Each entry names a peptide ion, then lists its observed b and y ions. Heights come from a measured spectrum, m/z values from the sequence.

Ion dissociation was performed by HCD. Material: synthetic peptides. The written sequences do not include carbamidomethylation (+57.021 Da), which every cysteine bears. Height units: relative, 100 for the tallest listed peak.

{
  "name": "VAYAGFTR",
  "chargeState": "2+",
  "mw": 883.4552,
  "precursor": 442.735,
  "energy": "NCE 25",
  "mz_array": [171.113, 175.119, 276.167, 334.176, 357.682, 405.213, 423.235, 480.257, 551.294, 714.357, 785.394],
  "intensity_array": [35, 2, 1, 13, 21, 3, 3, 53, 52, 100, 36],
  "assignment": ["b2", "y1", "y2", "b3", "y6^2", "b4", "y3", "y4", "y5", "y6", "y7"]
}

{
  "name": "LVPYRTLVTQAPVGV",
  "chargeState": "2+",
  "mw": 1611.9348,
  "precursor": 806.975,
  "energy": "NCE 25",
  "mz_array": [175.108, 213.160, 274.176, 371.229, 442.266, 570.325, 586.345, 621.864, 629.377, 670.390, 671.372, 700.898, 719.924, 730.425, 748.435, 770.441, 843.509, 942.577, 1043.625, 1171.683, 1242.720, 1400.790],
  "intensity_array": [2, 14, 2, 100, 25, 3, 3, 14, 2, 7, 11, 60, 4, 6, 3, 2, 5, 21, 5, 12, 47, 12],
  "assignment": ["y2", "b2", "y3", "y4", "y5", "y6", "b10^2", "b11^2", "b5", "b12^2", "y7", "y13^2", "b13^2", "b6", "b14^2", "y8", "b7", "b8", "b9", "b10", "b11", "y13"]
}

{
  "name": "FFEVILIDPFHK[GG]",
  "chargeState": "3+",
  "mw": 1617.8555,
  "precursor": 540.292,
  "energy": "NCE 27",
  "mz_array": [261.156, 295.144, 321.672, 379.185, 398.215, 424.187, 435.727, 492.269, 523.255, 545.283, 548.811, 598.345, 636.339, 642.336, 662.867, 736.401, 749.423, 757.363, 862.507, 870.447, 983.531, 1096.615],
  "intensity_array": [6, 33, 34, 15, 15, 31, 10, 14, 36, 7, 10, 4, 47, 100, 5, 2, 33, 96, 2, 62, 34, 10],
  "assignment": ["y1", "b2", "y4^2", "y5^2", "y2", "b3", "y6^2", "y7^2", "b4", "y3", "y8^2", "y9^2", "b5", "y4", "y10^2", "y11^2", "b6", "y5", "b7", "y6", "y7", "y8"]
}

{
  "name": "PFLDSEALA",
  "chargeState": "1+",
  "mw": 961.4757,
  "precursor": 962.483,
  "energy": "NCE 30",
  "mz_array": [245.128, 358.213, 473.239, 560.271, 689.314, 760.351, 873.435],
  "intensity_array": [85, 41, 100, 18, 26, 49, 12],
  "assignment": ["b2", "b3", "b4", "b5", "b6", "b7", "b8"]
}

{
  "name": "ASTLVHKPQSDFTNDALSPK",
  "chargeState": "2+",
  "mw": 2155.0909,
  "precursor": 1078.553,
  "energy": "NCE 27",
  "mz_array": [244.166, 331.198, 373.208, 472.277, 515.319, 609.336, 737.430, 842.918, 856.916, 892.452, 956.974, 1164.601, 1419.675, 1547.770, 1641.787, 1684.829],
  "intensity_array": [20, 20, 7, 7, 13, 40, 93, 27, 13, 7, 20, 7, 100, 13, 7, 7],
  "assignment": ["y2", "y3", "b4", "b5", "y5", "b6", "b7", "y15^2", "b16^2", "y16^2", "b18^2", "b11", "y13", "y14", "b15", "y15"]
}

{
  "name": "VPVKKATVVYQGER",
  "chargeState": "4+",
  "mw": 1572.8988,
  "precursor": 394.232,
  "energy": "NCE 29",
  "mz_array": [175.119, 181.095, 197.128, 296.197, 304.162, 361.183, 362.739, 412.274, 424.292, 461.808, 489.242, 543.340, 623.424, 652.305, 724.472, 823.540, 922.608],
  "intensity_array": [30, 7, 16, 1, 8, 100, 34, 73, 1, 17, 22, 4, 2, 7, 8, 11, 2],
  "assignment": ["y1", "y3^2", "b2", "b3", "y2", "y3", "b7^2", "b8^2", "b4", "b9^2", "y4", "b10^2", "b6", "y5", "b7", "b8", "b9"]
}

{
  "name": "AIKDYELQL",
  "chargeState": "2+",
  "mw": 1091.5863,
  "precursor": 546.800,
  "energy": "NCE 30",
  "mz_array": [132.102, 185.128, 260.160, 360.682, 417.224, 428.250, 591.314, 720.356, 833.440, 908.472, 961.499],
  "intensity_array": [70, 18, 21, 11, 7, 16, 14, 100, 66, 25, 21],
  "assignment": ["y1", "b2", "y2", "b6^2", "b7^2", "b4", "b5", "b6", "b7", "y7", "b8"]
}